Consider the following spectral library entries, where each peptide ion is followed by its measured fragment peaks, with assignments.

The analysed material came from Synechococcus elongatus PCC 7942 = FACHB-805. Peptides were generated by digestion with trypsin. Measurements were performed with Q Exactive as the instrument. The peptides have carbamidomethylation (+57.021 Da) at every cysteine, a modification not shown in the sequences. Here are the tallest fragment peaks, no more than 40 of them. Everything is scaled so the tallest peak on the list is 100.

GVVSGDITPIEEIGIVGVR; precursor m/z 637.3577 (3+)
    102.055 : 24 imm E
    115.087 : 39
    120.081 : 11
    129.102 : 45 a2
    147.113 : 11
    157.097 : 21 b2
    175.119 : 17 y1
    183.149 : 57
    187.108 : 13
    204.080 : 27
    211.144 : 31
    215.048 : 30
    232.075 : 38
    256.165 : 10 b3
    260.088 : 13 internal SGD
    277.085 : 16
    288.134 : 10
    326.171 : 74
    331.209 : 24 y3
    340.187 : 10 internal PIE
    364.165 : 32
    383.663 : 15
    390.169 : 11
    397.244 : 20
    403.161 : 11
    425.239 : 28
    430.277 : 21 y4
    469.229 : 12 internal PIEE
    479.191 : 20
    538.324 : 9
    543.361 : 13 y5
    600.382 : 69 y6
    667.366 : 12
    669.265 : 10
    713.466 : 21 y7
    766.318 : 100
    842.508 : 15 y8
    865.385 : 11
    971.550 : 17 y9
    1181.689 : 22 y11
Confidence: 99%

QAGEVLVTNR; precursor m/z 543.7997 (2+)
    101.071 : 23 a1
    102.055 : 30 imm E
    110.072 : 19
    120.081 : 11
    127.087 : 9
    129.066 : 10 internal AG
    129.102 : 12
    130.086 : 13
    136.076 : 14
    154.097 : 47
    155.081 : 37
    158.092 : 10 y1-NH3
    161.092 : 12
    170.045 : 13
    172.108 : 29 a2
    173.092 : 13
    175.119 : 36 y1
    182.092 : 33 b2-H2O
    183.076 : 24 b2-NH3
    185.165 : 27 internal VL-CO
    187.071 : 100 internal GE
    200.103 : 18 b2
    213.159 : 13 internal VL
    240.097 : 10 b3-NH3
    272.135 : 12 y2-NH3
    286.139 : 17 internal GEV
    289.161 : 9 y2
    368.157 : 15 b4-H2O
    369.140 : 31 b4-NH3
    373.183 : 11 y3-NH3
    390.209 : 39 y3
    489.278 : 59 y4
    534.793 : 41 parent-H2O^2
    586.331 : 9
    602.361 : 87 y5
    701.430 : 45 y6
    830.470 : 11 y7
    875.418 : 10
    887.493 : 58 y8
    958.531 : 16 y9
Confidence: 99%